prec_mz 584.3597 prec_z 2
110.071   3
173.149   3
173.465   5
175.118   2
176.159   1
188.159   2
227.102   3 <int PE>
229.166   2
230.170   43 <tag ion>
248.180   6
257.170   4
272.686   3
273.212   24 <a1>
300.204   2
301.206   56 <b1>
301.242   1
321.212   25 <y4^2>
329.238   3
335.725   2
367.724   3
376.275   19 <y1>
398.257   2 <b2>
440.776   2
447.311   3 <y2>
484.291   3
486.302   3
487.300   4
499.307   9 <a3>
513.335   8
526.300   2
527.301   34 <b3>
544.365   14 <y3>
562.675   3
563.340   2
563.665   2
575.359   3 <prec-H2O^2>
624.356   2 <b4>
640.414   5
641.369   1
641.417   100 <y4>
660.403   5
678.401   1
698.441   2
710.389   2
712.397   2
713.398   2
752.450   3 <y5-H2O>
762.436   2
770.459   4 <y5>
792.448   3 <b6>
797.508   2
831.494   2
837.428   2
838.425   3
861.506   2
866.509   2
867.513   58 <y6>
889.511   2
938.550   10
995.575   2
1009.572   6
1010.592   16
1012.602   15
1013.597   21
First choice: [+229.1629]-APEPPAK[+229.1629] - very strong
PTMs: a TMT 6/10/11-plex tag on the N-terminus and a TMT 6/10/11-plex tag on K7
Explained intensity: 70%
Protein match: Pyruvate dehydrogenase complex protein X component, mitochondrial (CTHT_0025050, G0S5Q0)
Stretches of unproven order: none

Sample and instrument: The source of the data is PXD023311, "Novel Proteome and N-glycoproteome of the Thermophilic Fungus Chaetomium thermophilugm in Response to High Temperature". Derived from Thermochaetoides thermophila. The peptides result from digestion with trypsin. The peptide ions were fragmented by HCD; the mass spectrometer was Q Exactive Plus.